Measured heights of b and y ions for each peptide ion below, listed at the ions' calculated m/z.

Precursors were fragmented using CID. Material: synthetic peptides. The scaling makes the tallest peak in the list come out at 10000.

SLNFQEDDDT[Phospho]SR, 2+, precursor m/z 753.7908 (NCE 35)
653.7328	10000 y_10++
788.2458	5298 y_6
917.2884	4800 y_7
1192.4154	3201 y_9
462.2347	2400 b_4
719.3359	2200 b_6
673.2189	2100 y_5
1045.3470	1801 y_8
590.2933	1600 b_5
262.1510	1500 y_2
315.1663	1400 b_3
558.1920	1100 y_4
596.7114	1000 y_9++
834.3629	1000 b_7
1306.4584	1000 y_10
949.3898	700 b_8
1064.4167	700 b_9
710.2748	600 y_11++
443.1650	400 y_3
459.1479	300 y_7++
523.1771	300 y_8++
1245.4307	100 b_10
1332.4628	100 b_11

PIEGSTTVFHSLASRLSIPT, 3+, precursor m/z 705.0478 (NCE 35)
949.0125	10000 b_18++
951.9996	2700 y_18++
892.4705	1801 b_17++
217.1183	800 y_2
844.4887	800 y_8
887.4783	600 y_17++
848.9545	500 b_16++
686.4196	300 y_6
792.4125	300 b_15++
1008.5416	300 y_19++
330.2024	200 y_3
578.7853	200 b_11++
635.3273	200 b_12++
670.8459	200 b_13++
773.4516	200 y_7
957.5728	200 y_9
1044.6047	200 y_10
340.1867	100 b_3
535.2693	100 b_10++
591.3355	100 y_11++
858.9676	100 y_16++

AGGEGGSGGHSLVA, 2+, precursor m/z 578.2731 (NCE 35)
533.7493	10000 b_13++
967.4228	3865 b_12
484.2150	3408 b_12++
516.2049	1591 b_7
841.4163	1591 y_10
514.2438	1364 y_12++
767.3067	909 b_10
189.1234	682 y_2
485.7331	682 y_11++
526.2984	682 y_5
640.3413	682 y_7
315.1299	454 b_4
542.7545	454 y_13++
727.3734	454 y_8
784.3948	454 y_9